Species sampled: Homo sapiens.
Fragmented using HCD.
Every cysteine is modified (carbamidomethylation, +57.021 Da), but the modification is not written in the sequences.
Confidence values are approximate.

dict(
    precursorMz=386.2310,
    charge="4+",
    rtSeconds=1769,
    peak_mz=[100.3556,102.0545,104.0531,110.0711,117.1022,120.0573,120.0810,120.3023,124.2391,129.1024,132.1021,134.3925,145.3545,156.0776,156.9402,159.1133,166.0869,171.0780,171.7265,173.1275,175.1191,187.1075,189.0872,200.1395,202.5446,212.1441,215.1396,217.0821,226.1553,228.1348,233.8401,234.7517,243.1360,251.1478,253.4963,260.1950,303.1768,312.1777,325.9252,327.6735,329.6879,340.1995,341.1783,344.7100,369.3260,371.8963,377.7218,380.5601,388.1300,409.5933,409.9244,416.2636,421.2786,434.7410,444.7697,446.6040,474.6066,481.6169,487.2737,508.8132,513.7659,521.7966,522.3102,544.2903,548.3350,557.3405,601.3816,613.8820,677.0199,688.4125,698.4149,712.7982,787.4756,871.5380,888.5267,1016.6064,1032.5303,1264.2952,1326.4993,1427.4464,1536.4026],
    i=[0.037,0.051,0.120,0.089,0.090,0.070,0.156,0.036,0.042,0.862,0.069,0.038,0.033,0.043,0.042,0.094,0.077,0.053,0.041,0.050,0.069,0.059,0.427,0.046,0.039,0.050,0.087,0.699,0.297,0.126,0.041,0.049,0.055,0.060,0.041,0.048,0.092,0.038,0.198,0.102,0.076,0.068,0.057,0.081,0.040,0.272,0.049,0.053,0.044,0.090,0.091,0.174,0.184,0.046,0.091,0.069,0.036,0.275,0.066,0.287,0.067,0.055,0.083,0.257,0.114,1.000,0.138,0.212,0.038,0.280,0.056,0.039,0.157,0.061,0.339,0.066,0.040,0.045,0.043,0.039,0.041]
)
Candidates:
  VSELPKTVSGKIQR (prob. 0.99)
Modified residues: none
Formula: C67H120N20O21
Calculated monoisotopic mass: 1540.8937 Da
Mass error: +0.8 ppm
Matched intensity: 40%
Taxon: Homo sapiens
Neutral mass: 1540.895 Da
Residues whose order the peaks leave open: G10-K11
Annotated peaks:
102.0545 immonium E
159.1133 a_2
175.1191 y_1
187.1075 b_2
303.1768 y_2
344.7100 y_6 2+
371.8963 y_10 3+
409.5933 y_11 3+
409.9244 y_11 3+ iso1
416.2636 y_3
444.7697 y_8 2+
481.6169 y_13 3+
508.8132 y_9 2+
548.3350 y_10-H2O 2+
557.3405 y_10 2+
601.3816 y_5
613.8820 y_11 2+
688.4125 y_6
787.4756 y_7
888.5267 y_8
1016.6064 y_9